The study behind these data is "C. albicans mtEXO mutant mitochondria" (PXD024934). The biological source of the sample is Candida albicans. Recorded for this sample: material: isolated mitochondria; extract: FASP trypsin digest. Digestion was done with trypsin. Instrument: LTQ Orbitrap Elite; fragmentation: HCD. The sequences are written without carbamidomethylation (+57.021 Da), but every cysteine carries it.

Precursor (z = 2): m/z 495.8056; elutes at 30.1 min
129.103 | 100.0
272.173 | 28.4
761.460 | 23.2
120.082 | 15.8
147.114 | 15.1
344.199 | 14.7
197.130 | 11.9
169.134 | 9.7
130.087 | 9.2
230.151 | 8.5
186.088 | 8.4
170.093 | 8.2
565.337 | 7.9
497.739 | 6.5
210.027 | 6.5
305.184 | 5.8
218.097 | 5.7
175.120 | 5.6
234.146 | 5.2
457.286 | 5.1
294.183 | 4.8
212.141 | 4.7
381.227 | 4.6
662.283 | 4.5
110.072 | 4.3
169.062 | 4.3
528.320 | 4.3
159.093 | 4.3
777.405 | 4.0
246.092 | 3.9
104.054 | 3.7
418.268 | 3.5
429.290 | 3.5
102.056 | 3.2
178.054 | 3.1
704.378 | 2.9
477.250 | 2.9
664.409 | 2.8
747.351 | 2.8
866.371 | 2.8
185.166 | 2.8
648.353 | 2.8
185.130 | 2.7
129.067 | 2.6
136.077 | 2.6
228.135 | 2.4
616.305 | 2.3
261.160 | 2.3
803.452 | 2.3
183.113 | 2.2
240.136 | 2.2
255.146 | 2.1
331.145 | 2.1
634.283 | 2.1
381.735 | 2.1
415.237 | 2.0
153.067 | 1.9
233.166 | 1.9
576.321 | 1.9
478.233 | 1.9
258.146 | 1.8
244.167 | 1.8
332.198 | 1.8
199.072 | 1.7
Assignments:
y1-H2O 129.103
y7 761.460
Imm-F 120.082
y1 147.114
int. PVF 344.199
y1-NH3 130.087
b2 230.151
y5 565.337
y3 305.184
y2 234.146
int. PVFI 457.286
b2-H2O 212.141
int. PVFIA 528.320
y4 418.268
y6 664.409
int. FIA 332.198
Peptide call: TKPVFIASK
Conf.: 0.99
Modified residues: none
Molecular formula: C47H79N11O12
Mass error: +5.7 ppm
Cleavages seen: 7 of 8
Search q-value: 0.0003
Protein: Dithiol glutaredoxin (TTR1, Q5ABB1)
Location: 31-39
Protein's organism: Candida albicans
Neutral mass: 989.597 Da
Residues the ladder does not order: T1-K2
Likely also present: GQVQVCAVK (2+, m/z 494.77): b2 186.088, y4 477.250, y5 576.321, y6 704.378, y7 803.452